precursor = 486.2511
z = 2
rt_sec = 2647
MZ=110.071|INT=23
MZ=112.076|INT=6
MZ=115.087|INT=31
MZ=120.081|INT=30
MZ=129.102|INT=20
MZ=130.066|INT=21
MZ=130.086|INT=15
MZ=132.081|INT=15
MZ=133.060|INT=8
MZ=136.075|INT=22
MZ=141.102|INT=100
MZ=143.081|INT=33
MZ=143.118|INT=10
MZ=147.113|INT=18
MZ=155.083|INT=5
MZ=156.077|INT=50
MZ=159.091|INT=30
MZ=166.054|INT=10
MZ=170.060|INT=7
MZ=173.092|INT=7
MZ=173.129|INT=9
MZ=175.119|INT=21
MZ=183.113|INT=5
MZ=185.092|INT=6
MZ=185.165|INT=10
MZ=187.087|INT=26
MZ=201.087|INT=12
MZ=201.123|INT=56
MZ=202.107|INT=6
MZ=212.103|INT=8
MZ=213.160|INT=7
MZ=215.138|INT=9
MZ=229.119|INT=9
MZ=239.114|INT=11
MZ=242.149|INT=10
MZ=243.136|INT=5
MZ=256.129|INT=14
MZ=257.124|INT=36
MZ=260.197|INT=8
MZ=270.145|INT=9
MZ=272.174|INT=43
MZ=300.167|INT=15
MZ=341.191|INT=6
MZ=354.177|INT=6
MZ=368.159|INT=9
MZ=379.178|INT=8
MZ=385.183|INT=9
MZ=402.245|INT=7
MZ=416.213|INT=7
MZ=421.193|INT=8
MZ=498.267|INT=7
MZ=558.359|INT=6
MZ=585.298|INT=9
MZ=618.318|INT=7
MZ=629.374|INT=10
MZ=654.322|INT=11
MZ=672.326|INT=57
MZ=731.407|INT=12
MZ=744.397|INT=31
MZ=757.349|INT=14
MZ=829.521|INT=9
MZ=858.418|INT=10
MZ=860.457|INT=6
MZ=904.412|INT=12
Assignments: 110.071 is Imm-H, 156.077 is y1, 159.091 is Imm-W, 239.114 is y2-H2O, 257.124 is y2, 272.174 is a2, 300.167 is b2, 368.159 is y3-NH3, 385.183 is y3, 416.213 is internal SSLQ, 421.193 is y7-NH3^2, 498.267 is y4, 585.298 is y5, 654.322 is y6-H2O, 672.326 is y6, 858.418 is y7
Shortlist:
* LWSSLQTH, 0.99
Error: +0.4 ppm | Bond coverage: 7 of 7 | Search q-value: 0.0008 | Source protein: Lysosomal protective protein (CTSA, P10619) | Position in protein: 232-239 | Organism: Homo sapiens | Termini: one end was not made by the enzyme | Stretches of unproven order: none

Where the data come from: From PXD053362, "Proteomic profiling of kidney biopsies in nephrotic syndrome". Sample organism: Homo sapiens. Conditions of this sample: material: laser-microdissected kidney biopsy tissue (FFPE); clinical group: idiopathic nephrotic syndrome. The proteins had been digested by trypsin. Fragment spectra were generated by HCD and measured on Orbitrap Exploris 480.